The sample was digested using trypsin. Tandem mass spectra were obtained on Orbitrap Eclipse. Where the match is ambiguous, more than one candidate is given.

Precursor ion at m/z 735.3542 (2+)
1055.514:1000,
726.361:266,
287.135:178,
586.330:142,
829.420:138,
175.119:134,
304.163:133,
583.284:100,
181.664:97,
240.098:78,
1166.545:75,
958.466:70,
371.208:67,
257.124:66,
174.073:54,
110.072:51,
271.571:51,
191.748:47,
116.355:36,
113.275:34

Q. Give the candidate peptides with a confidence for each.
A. TGQQPEQDLNSPR
Reliability: 99%

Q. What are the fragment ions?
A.
- 175.119: y1
- 257.124: QQ internal
- 287.135: b3
- 583.284: y10-H2O++
- 586.330: y5
- 829.420: y7
- 958.466: y8
- 1055.514: y9
- 1166.545: y10-NH3

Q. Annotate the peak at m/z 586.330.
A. Ion y5 is the peak at m/z 586.330: the last 5 residues (LNSPR), charge 1+.